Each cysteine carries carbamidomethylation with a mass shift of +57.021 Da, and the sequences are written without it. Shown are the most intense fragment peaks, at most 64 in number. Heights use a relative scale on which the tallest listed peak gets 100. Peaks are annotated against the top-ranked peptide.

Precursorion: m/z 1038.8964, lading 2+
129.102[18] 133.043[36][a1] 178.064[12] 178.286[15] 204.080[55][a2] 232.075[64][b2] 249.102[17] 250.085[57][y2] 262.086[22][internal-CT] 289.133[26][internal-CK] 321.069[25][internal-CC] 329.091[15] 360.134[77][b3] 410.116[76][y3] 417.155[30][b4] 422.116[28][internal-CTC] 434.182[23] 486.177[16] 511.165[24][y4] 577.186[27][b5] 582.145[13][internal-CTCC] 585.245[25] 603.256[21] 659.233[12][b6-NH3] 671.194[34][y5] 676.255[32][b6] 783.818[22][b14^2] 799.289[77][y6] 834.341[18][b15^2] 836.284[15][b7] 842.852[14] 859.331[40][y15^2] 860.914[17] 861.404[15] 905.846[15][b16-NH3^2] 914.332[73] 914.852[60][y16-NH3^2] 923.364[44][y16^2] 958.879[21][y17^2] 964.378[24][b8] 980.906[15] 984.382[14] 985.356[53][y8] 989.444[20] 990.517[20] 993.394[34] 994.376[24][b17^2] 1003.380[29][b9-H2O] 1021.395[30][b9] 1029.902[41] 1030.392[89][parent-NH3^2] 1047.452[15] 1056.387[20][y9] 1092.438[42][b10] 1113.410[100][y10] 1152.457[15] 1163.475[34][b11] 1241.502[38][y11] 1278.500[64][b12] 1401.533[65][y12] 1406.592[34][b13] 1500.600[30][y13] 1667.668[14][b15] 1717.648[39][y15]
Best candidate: CAQGCVCKGAADKCTCCA, probability 99%
Modified residues: only the fixed ones
Chemical formula: C76H129N27O29S6
Theoretical neutral mass: 2075.7774 Da
Matched intensity: 79%
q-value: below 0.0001
From protein: Metallothionein-1 (Mt1, P02802)
Position in protein: 44-61
Neutral mass: 2075.778 Da

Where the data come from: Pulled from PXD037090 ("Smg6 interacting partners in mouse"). Sample from Mus musculus. Sample conditions: material: chromatoid body from testis; genotype: control (Smg6 floxed, Ngn3-Cre negative); extract: DDX4 immunoprecipitation (chromatoid body isolation). The peptides result from digestion with trypsin. The peptide ions were fragmented by HCD; the mass spectrometer was LTQ Orbitrap Elite.